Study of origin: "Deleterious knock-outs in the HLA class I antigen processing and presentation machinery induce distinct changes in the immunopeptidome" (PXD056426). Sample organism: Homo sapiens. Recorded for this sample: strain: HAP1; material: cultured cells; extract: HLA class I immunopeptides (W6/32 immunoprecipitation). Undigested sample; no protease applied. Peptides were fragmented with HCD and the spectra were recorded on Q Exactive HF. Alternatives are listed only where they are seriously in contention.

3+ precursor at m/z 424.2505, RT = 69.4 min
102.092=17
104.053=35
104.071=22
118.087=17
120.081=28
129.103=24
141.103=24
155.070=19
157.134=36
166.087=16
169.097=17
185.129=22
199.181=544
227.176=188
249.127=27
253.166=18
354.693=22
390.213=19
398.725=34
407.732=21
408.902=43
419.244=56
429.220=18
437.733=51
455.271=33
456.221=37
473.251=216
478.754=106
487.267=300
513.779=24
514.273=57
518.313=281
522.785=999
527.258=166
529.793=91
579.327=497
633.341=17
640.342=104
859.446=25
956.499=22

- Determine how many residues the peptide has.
  The peptide has 11 residues.

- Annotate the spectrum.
  118.087 [y_1], 249.127 [y_2], 518.313 [y_4], 633.341 [y_5], 487.267 [y_8²⁺], 522.785 [y_9²⁺], 579.327 [y_10²⁺], 227.176 [b_2], 859.446 [y_7-NH3], 956.499 [y_8-NH3], 478.754 [y_8-NH3²⁺], 513.779 [y_9-H2O²⁺], 514.273 [y_9-NH3²⁺], 199.181 [a_2], 141.103 [int. AP-CO], 157.134 [int. LA-CO], 169.097 [int. AP], 185.129 [int. LA], 456.221 [int. PSRD], 104.053 [imm. M]

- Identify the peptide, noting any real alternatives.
    LLAPSRDIRMV (confidence 99%)

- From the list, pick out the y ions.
  y1, y2, y4, y5, y8, y9 and y10.

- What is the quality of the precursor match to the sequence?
  theoretical_mz=424.2482; error=+5.5 ppm.